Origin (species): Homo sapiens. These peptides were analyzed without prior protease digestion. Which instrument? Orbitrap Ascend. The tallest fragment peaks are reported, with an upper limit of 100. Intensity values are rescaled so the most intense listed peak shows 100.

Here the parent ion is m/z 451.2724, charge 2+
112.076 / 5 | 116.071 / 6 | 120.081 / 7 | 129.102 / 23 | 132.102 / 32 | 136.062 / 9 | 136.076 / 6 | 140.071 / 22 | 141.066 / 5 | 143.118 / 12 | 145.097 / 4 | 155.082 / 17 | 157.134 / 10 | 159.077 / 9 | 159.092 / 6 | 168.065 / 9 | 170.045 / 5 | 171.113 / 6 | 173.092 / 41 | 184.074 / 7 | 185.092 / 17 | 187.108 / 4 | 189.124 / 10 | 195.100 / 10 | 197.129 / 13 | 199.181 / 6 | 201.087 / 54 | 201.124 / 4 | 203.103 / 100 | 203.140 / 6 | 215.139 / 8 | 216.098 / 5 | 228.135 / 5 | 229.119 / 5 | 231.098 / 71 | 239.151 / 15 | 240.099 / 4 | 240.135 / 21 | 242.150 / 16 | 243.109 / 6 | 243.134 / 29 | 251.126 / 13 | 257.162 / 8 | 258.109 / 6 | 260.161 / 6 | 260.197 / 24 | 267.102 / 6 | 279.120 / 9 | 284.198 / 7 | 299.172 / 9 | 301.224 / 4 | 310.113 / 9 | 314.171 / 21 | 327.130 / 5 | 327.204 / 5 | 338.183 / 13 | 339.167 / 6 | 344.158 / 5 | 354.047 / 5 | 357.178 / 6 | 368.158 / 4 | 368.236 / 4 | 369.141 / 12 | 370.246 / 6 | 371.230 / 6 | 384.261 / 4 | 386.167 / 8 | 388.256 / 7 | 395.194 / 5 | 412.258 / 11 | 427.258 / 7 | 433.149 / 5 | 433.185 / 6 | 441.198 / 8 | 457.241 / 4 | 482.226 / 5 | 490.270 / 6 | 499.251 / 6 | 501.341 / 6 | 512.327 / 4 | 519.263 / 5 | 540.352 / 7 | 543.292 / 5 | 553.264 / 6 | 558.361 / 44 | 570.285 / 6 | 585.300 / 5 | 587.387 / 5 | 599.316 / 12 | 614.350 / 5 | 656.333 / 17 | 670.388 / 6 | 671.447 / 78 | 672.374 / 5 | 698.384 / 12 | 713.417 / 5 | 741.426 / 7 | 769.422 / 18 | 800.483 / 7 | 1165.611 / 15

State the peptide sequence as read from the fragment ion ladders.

The precursor has m/z 451.2724 and charge 2+, which gives a neutral mass of 900.530 Da.

y ions, from the C-terminus, starting at water plus a proton (19.018):
y1 132.102: +113.084 = L/I
y2 260.197: +128.095 = K
y3 388.256: +128.059 = Q
y4 501.341: +113.085 = L/I
y5 558.361: +57.020 = G
y6 671.447: +113.086 = L/I
y7 800.483: +129.036 = E
Taking the last y ion from MH+ leaves 101.05 = T

TELGLQKL is the matched peptide, and its calculated mass is 900.528 Da. Note that the steps do not separate L from I.

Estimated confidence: secure, 98%
Peak labels: y1 = 132.10, a2 = 203.10, b2 = 231.10, y2 = 260.20, int(LGL) = 284.20, int(GLQ) = 299.17, y3-H2O = 370.25, y3-NH3 = 371.23, y3 = 388.26, int(LGLQ) = 412.26, y4 = 501.34, y5 = 558.36, y6 = 671.45, y7 = 800.48